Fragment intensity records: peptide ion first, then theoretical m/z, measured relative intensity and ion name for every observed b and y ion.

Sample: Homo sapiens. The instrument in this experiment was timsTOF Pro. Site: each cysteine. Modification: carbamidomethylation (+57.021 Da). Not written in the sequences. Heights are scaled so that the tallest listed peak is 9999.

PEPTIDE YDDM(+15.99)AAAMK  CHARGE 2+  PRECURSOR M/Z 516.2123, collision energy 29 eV
349.190|8129 = y3;420.228|9550 = y4;491.265|9999 = y5;
541.160|5805 = b4;612.197|6386 = b5;753.327|6772 = y7;
868.354|5224 = y8

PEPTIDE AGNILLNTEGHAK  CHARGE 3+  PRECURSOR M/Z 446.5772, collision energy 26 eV
356.193|9721 = b4;412.230|9535 = y4;435.227|9999 = y8^2;
541.273|7778 = y5;642.321|5927 = y6;756.363|7963 = y7;
869.448|8241 = y8;982.532|4536 = y9

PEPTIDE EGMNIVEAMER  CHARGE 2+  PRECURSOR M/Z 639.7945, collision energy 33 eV
304.162|758 = y2;318.112|1224 = b3;432.155|1671 = b4;
435.202|1992 = y3;506.239|3313 = y4;545.239|2060 = b5;
635.282|8529 = y5;644.307|1214 = b6;734.350|9999 = y6;
773.350|292 = b7;844.387|748 = b8;847.434|7328 = y7;
961.477|7880 = y8;1092.518|272 = y9;1149.539|1011 = y10

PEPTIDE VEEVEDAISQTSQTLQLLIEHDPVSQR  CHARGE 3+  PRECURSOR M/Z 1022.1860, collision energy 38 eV
358.161|5600 = b3;586.272|6738 = b5;586.331|4397 = y5;
717.889|4821 = y12^2;772.336|2127 = b7;824.954|6948 = y14^2;
885.420|3689 = b8;932.500|9999 = y16^2;972.452|3759 = b9;
983.024|8368 = y17^2;1080.543|4043 = y9;1090.569|8510 = y19^2;
1100.511|2340 = b10;1147.111|4963 = y20^2;1182.630|5746 = y21^2;
1304.664|3689 = y23^2

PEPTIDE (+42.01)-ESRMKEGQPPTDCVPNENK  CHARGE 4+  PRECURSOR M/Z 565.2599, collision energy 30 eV
390.198|9999 = y3;430.700|1267 = y7^2;494.729|2903 = b8^2;
504.241|2585 = y4;543.256|2666 = b9^2;591.782|2771 = b10^2;
642.306|2717 = b11^2;699.820|2717 = y12^2;700.362|4326 = y6;
728.330|2163 = y13^2;803.372|580 = b6;860.393|2085 = y7;
988.452|2666 = b8

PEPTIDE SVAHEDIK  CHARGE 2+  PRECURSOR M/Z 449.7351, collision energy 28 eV
260.197|5048 = y2;395.204|6000 = b4;504.266|7616 = y4;
639.273|5522 = b6;712.362|9999 = y6